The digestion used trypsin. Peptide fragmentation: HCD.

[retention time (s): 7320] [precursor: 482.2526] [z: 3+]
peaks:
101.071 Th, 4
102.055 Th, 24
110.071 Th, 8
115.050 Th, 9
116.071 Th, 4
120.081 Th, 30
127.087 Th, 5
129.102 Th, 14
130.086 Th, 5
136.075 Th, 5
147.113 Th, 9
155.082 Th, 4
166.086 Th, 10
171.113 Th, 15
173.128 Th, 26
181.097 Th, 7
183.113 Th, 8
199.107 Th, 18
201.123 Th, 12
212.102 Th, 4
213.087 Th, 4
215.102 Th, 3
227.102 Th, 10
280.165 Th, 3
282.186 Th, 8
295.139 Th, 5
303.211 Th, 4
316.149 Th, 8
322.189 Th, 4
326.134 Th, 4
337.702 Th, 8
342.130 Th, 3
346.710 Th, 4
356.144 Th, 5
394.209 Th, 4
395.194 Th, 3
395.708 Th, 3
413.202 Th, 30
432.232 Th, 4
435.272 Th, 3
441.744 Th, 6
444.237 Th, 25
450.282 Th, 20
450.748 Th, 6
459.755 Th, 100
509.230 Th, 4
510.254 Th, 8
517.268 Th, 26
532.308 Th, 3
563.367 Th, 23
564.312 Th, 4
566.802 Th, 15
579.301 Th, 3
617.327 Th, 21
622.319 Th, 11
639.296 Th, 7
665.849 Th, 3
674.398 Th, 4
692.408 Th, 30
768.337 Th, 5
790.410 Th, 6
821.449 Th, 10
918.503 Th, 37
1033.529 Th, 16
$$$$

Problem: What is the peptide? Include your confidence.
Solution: GGPTVDPEELFRK
Assignment confidence: 99%
Not ruled out: nothing close

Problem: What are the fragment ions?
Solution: 102.055 Imm-E, 115.050 b2, 120.081 Imm-F, 127.087 internal GP-CO, 129.102 y1-H2O, 130.086 y1-NH3, 147.113 y1, 155.082 internal GP, 171.113 internal PT-CO, 173.128 internal TV-CO, 181.097 internal PT-H2O, 183.113 internal TV-H2O, 199.107 internal PT, 201.123 internal TV, 212.102 b3, 213.087 internal DP, 215.102 internal VD, 227.102 internal PE, 282.186 y4++, 295.139 b4-H2O, 303.211 y2, 316.149 internal TVD, 337.702 y5-H2O++, 342.130 internal DPE, 346.710 y5++, 356.144 internal PEE, 394.209 b5-H2O, 413.202 internal PTVD, 444.237 y11+++, 450.282 y3, 450.748 y7-H2O++, 459.755 y7++, 509.230 b6-H2O, 510.254 internal PTVDP, 517.268 y8++, 563.367 y4, 566.802 y9++, 617.327 y10++, 639.296 internal PTVDPE, 665.849 y11++, 674.398 y5-H2O, 692.408 y5, 821.449 y6, 918.503 y7, 1033.529 y8